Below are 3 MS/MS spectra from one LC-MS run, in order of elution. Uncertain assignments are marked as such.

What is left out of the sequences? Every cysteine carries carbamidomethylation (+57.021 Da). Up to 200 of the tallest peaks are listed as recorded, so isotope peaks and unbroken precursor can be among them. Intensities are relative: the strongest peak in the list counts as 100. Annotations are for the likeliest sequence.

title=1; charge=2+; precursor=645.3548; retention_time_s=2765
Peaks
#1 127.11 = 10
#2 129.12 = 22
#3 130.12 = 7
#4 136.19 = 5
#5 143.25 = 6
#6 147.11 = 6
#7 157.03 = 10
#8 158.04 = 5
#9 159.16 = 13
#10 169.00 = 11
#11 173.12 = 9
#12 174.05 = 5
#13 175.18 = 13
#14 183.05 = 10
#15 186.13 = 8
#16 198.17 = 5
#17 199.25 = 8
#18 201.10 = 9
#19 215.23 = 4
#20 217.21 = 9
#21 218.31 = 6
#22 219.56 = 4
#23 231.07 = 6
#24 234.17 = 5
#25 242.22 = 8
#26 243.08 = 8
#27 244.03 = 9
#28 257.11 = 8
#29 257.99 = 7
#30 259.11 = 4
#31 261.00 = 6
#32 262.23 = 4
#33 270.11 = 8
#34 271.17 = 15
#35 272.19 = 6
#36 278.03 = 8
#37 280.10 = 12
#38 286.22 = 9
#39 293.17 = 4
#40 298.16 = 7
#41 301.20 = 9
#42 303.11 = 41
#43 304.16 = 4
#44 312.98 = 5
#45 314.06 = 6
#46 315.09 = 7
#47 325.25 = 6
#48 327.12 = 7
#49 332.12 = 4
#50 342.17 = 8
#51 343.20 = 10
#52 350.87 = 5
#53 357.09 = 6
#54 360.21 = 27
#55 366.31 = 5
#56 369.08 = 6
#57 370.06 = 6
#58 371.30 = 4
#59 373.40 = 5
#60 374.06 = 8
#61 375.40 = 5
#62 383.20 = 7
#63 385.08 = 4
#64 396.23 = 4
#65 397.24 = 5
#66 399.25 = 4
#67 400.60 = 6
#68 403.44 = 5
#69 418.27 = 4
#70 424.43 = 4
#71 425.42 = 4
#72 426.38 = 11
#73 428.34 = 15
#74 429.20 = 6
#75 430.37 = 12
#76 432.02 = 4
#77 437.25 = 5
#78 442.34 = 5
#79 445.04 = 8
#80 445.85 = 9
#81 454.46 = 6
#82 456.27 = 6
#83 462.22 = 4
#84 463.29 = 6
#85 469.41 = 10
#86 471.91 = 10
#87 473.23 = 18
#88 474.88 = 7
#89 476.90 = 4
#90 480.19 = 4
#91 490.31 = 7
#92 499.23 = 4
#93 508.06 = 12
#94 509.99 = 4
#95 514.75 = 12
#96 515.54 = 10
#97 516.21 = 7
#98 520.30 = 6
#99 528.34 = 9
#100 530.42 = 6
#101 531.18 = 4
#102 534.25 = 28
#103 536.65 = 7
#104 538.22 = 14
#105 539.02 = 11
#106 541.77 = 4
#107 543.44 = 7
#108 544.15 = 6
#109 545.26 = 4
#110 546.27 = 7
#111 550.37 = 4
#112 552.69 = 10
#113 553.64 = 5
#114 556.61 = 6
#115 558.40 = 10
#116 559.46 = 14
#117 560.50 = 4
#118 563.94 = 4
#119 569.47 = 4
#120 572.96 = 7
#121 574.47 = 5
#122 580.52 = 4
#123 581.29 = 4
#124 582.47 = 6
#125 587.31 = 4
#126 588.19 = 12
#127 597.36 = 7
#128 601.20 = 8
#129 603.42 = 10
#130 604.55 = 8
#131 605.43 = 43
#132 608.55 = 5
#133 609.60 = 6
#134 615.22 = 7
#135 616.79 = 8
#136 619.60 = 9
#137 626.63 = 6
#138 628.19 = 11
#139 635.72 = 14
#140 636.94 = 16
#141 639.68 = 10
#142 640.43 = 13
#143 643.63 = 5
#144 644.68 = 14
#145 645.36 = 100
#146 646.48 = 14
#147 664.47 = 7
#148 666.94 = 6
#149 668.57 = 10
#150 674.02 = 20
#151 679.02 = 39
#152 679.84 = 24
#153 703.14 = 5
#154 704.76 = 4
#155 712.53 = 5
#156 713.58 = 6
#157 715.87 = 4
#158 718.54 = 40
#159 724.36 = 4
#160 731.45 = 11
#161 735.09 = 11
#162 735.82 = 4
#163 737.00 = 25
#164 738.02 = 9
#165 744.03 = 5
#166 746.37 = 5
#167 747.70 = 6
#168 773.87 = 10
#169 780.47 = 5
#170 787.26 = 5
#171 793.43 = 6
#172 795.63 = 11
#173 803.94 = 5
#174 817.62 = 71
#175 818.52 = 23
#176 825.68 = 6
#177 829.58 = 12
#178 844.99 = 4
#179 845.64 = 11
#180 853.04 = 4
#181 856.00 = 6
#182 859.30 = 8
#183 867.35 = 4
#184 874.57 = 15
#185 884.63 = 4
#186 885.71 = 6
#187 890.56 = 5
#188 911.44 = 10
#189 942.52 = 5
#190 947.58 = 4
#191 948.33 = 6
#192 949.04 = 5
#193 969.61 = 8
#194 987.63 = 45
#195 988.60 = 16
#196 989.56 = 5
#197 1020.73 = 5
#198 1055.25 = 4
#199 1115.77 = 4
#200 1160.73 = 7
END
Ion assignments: [(147.11, "a1"), (175.18, "y1 or b1"), (286.22, "b2-NH3"), (303.11, "b2"), (342.17, "b3-H2O"), (343.20, "b3-NH3"), (360.21, "b3"), (456.27, "b4-NH3"), (473.23, "b4"), (534.25, "y6"), (558.40, "y12 2+ or b12 2+"), (587.31, "y7-H2O"), (605.43, "y7"), (718.54, "y8"), (817.62, "y9"), (818.52, "y9 13C"), (987.63, "y11"), (988.60, "y11 13C")]
First choice: [+43.0058]-MKGIVLAGGSGTR - 0.60; else MK[+43.0058]GIVLAGGSGTR - 0.30

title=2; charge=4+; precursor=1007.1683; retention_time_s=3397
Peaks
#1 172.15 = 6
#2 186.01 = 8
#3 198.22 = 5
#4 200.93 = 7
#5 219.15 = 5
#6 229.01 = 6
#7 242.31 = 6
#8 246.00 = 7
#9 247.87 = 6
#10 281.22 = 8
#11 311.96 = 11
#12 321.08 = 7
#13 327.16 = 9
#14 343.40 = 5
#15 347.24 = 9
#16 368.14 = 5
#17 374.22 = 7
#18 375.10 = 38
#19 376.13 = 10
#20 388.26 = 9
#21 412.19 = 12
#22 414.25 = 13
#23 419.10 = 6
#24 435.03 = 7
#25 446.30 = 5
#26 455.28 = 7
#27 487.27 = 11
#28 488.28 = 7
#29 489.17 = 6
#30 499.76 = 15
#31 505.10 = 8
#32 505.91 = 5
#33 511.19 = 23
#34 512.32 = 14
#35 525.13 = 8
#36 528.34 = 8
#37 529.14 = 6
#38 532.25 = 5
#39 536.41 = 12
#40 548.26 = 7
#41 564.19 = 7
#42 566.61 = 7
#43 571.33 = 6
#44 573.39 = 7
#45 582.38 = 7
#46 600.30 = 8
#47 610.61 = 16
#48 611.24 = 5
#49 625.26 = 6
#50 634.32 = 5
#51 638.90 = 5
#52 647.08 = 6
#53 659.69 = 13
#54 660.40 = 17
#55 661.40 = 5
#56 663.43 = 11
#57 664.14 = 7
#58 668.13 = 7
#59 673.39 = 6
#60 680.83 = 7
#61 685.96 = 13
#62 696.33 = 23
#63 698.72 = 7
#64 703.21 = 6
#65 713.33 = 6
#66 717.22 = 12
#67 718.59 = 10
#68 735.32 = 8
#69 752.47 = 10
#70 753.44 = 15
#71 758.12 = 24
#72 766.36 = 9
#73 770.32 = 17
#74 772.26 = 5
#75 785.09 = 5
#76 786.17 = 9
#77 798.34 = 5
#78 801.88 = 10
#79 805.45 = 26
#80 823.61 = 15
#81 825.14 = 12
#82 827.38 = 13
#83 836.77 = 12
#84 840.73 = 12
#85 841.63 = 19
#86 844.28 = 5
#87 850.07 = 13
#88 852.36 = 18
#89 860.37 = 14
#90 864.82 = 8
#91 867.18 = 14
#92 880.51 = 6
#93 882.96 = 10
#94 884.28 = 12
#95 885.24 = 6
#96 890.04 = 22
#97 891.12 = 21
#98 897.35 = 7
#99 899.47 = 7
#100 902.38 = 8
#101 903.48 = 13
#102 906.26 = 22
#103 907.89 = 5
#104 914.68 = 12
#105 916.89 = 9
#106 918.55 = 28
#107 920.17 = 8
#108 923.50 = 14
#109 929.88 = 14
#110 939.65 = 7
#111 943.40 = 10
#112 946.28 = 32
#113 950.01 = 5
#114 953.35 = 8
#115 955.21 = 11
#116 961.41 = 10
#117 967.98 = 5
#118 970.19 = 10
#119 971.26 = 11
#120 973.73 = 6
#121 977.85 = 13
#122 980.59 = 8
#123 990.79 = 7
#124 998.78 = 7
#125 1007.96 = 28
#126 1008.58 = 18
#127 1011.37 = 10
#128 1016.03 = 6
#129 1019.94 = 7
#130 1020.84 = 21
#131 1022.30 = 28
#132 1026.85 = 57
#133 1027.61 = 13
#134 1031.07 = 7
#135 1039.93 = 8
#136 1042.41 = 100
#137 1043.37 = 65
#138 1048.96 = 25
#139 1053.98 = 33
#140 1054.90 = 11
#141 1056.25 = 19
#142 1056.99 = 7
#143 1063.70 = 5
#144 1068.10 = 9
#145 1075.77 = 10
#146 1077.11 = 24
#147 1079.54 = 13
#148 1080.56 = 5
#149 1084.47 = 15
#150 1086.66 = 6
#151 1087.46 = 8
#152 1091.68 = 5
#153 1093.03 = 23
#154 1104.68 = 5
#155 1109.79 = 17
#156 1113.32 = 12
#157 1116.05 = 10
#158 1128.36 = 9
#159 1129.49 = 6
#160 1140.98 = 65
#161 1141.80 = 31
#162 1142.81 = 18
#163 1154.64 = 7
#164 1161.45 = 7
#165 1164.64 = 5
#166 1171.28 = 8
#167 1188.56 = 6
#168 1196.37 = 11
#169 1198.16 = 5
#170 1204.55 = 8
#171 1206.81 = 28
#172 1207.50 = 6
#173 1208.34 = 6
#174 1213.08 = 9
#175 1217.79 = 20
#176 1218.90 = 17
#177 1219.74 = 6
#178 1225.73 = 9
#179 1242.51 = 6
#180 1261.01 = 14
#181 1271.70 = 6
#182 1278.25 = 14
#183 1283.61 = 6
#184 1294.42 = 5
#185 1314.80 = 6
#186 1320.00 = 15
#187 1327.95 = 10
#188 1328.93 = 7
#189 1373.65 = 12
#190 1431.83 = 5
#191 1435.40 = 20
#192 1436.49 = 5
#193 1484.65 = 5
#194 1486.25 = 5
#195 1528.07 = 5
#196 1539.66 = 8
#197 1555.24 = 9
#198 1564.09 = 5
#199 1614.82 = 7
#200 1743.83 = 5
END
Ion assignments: [(246.00, "b3"), (375.10, "y3 or b4"), (487.27, "y8 2+"), (511.19, "b6-H2O"), (660.40, "b7"), (661.40, "b7 13C"), (696.33, "y12 2+"), (717.22, "b8"), (884.28, "b10-H2O"), (885.24, "b10-H2O 13C"), (890.04, "y16 2+"), (902.38, "b10"), (1056.25, "b12"), (1087.46, "y9-NH3"), (1113.32, "b13"), (1140.98, "y21 2+"), (1373.65, "y12-H2O"), (1555.24, "b33 2+")]
First choice: GGMEPGMGGQPGGQMGGQMGGQMQQGAMGDDMGQEQRPMK selected as M+1 - 0.80

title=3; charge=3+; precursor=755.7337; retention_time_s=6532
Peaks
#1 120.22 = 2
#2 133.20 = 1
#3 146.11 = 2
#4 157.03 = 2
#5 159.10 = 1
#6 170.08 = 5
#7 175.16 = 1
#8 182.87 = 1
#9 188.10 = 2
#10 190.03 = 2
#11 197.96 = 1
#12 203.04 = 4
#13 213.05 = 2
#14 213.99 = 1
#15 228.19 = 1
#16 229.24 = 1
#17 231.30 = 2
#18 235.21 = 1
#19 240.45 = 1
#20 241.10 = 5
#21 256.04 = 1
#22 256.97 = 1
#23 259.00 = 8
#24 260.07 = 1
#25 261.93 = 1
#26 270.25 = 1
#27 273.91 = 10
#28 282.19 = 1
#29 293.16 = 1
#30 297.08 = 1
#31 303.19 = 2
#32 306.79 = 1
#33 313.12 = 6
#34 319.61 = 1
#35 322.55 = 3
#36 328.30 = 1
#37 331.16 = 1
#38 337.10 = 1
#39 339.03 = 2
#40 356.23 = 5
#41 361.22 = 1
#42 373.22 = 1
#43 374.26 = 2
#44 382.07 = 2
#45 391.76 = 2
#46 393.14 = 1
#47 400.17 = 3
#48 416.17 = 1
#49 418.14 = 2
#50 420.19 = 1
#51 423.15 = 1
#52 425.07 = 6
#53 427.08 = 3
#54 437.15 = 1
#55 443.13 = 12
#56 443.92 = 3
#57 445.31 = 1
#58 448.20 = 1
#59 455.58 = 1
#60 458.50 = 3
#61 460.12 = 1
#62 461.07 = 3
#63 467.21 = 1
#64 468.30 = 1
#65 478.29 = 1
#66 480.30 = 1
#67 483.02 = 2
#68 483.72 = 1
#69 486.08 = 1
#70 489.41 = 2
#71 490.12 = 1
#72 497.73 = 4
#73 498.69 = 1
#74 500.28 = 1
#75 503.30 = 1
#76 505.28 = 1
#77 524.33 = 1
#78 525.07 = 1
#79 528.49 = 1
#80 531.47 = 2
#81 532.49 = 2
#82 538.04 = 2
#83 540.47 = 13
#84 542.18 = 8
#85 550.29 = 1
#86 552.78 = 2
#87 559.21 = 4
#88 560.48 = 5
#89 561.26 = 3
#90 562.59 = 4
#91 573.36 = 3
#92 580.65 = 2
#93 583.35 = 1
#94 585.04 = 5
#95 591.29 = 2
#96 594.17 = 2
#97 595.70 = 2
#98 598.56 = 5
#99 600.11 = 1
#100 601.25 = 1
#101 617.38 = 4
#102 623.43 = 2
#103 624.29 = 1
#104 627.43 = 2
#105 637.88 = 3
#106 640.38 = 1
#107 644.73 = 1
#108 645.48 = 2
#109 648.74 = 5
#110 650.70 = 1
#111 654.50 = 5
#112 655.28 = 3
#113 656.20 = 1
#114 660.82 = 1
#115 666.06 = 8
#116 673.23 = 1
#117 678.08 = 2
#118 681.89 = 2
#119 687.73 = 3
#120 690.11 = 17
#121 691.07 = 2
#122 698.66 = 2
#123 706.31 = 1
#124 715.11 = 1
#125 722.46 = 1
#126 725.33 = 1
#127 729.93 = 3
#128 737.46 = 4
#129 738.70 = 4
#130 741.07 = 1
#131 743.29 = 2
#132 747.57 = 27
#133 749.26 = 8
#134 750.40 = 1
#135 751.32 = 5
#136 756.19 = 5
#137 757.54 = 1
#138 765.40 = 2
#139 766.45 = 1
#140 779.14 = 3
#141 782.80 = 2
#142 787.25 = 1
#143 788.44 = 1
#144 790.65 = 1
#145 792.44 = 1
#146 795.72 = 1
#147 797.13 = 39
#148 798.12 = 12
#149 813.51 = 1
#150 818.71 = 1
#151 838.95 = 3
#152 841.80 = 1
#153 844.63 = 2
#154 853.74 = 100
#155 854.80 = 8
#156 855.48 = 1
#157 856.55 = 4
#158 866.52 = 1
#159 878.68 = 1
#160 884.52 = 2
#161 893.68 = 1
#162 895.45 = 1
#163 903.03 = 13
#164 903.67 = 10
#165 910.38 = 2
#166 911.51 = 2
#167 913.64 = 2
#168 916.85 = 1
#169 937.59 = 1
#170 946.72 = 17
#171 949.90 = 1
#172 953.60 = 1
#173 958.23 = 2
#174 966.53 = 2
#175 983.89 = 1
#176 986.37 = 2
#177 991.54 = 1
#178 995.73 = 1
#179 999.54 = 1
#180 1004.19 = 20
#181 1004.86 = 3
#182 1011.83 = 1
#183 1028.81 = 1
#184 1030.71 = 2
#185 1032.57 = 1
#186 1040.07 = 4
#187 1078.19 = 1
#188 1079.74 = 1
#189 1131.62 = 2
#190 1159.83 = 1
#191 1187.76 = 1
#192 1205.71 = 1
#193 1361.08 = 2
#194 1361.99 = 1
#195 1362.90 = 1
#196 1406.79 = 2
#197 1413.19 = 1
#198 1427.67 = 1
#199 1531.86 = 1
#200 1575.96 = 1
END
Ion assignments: [(170.08, "b2-H2O"), (188.10, "b2"), (241.10, "b3-H2O"), (259.00, "b3"), (374.26, "b4"), (391.76, "y7 2+"), (443.13, "b5-H2O"), (461.07, "b5"), (540.47, "y10 2+"), (542.18, "b6-H2O"), (654.50, "y12 2+"), (690.11, "y13 2+"), (747.57, "y14 2+"), (765.40, "y7-NH3"), (766.45, "y7-NH3 13C"), (797.13, "y15 2+"), (853.74, "y16 2+"), (903.03, "y17 2+"), (946.72, "y18 2+"), (1004.19, "y19 2+")]
First choice: [+43.0058]-GSADSVLVDAIDAILPARGPER - 0.80

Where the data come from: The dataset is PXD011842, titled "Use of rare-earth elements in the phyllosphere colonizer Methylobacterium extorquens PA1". Sample organism: Methylorubrum extorquens PA1. The study examines how rare-earth elements such as La3+ regulate methanol dehydrogenases and other proteins in the phyllosphere bacterium Methylobacterium extorquens PA1. Proteomes of bacteria recovered from Arabidopsis thaliana leaves (in planta) were compared with those of bacteria grown on plates, and La3+-regulated proteins were identified in defined media. Cells lysed in 8 M urea by sonication, reduced with TCEP, alkylated with iodoacetamide, trypsin-digested, C18-desalted; nanoLC on a 50 cm EASY-Spray C18 column, Orbitrap Fusion DDA top-speed with HCD and ion-trap MS2. Experimental condition: strain: PA1; material: bacterial cells. The protein sample was treated with trypsin for digestion. Instrument: Orbitrap Fusion (fragmentation by HCD). Fragments were measured at unit resolution, so match them within 0.5 m/z.